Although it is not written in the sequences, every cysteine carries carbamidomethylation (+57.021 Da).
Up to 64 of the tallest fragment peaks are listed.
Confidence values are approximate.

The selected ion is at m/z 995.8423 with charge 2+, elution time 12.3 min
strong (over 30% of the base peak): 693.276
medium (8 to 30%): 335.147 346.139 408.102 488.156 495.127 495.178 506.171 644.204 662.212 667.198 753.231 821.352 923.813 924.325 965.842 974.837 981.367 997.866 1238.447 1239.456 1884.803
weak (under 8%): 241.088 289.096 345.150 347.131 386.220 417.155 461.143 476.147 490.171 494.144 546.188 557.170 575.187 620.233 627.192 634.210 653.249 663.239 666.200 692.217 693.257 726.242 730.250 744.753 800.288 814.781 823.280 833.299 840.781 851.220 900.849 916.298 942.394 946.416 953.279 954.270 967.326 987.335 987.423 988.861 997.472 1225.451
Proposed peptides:
1) [Carbamyl]-TNSCCSPCCQPTCCR [0.90]
Mods: carbamylation on the N-terminus | Elemental formula: C70H115N27O29S6 | Precursor mass error: +1.1 ppm | Measured neutral mass: 1989.670 Da | Residues whose order the peaks leave open: N2-S3, P7-C8, P11-T12, C14-R15
Annotated peaks: 289.096 -> internal CQ, 335.147 -> y2, 346.139 -> b3, 408.102 -> internal SCC, 488.156 -> b4-H2O, 495.178 -> y3, 506.171 -> b4, 663.239 -> y10 2+, 666.200 -> b5, 693.276 -> y5, 753.231 -> b6, 821.352 -> y6, 823.280 -> y12 2+, 923.813 -> y14 2+, 981.367 -> y7, 987.335 -> prec-NH3 2+, 1238.447 -> y9, 1239.456 -> y9 13C

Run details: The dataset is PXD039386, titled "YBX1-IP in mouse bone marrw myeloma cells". The sample comes from Mus musculus. Proteins interacting with YBX1 were immunoprecipitated from total lysate of mouse bone marrow myeloma cells using a YBX1 antibody and identified by mass spectrometry. Recorded for this sample: material: bone marrow myeloma cells; treatment: immunoprecipitation with anti-YBX1 antibody; extract: YBX1 immunoprecipitate, in-gel trypsin digest. Proteins were proteolysed with trypsin. Instrument and fragmentation method: Q Exactive HF, CID.